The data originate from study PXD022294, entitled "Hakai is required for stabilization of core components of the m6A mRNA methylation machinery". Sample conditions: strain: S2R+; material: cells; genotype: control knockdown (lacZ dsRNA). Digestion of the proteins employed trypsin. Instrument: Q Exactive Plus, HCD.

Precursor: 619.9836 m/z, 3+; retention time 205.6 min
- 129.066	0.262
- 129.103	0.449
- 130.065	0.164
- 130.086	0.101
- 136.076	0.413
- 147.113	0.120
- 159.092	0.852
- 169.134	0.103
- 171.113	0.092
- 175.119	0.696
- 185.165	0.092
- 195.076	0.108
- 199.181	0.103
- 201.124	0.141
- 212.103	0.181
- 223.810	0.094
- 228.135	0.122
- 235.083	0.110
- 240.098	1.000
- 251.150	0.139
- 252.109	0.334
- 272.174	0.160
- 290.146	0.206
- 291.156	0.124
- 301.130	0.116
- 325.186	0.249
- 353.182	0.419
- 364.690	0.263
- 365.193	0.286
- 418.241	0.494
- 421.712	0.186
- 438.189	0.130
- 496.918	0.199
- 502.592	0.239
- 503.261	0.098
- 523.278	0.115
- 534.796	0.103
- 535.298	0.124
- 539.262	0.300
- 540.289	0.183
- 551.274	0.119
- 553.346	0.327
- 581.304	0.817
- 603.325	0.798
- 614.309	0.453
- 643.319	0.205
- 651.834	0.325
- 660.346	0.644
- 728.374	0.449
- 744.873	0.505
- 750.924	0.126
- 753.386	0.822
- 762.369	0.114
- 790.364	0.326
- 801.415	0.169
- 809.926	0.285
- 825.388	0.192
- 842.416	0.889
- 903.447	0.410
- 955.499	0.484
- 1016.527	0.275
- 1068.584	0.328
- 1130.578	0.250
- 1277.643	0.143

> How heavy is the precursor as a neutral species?
1856.929 Da, found by subtracting 1.00728 from the m/z and multiplying the difference by 3.

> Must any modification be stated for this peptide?
Yes. Present: cyclisation to pyroglutamate on the N-terminus.

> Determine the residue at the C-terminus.
R = arginine.

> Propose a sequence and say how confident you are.
- [Gln->pyro-Glu]-QQLWNHLLNFYKDR	99%

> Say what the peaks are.
- immonium Y, 136.08
- immonium W, 159.09
- y1, 175.12
- a2, 212.10
- internal-LN, 228.14
- b2, 240.10
- internal-HL, 251.15
- internal-NH, 252.11
- y2, 290.15
- y4++, 291.16
- internal-WN, 301.13
- a3, 325.19
- b3, 353.18
- y5++, 364.69
- internal-NHL, 365.19
- y3, 418.24
- y6++, 421.71
- internal-WNH, 438.19
- y11+++, 502.59
- y8++, 534.80
- y8++ isotope, 535.30
- b4, 539.26
- y12+++, 540.29
- internal-LWNH, 551.27
- y4, 581.30
- y9++, 603.33
- p-NH3+++, 614.31
- y10-NH3++, 651.83
- y10++, 660.35
- y5, 728.37
- y11-NH3++, 744.87
- y11++, 753.39
- a6, 762.37
- b6, 790.36
- y12-NH3++, 801.42
- y12++, 809.93
- y6-NH3, 825.39
- y6, 842.42
- b7, 903.45
- y7, 955.50
- b8, 1016.53
- y8, 1068.58
- b9, 1130.58
- b10, 1277.64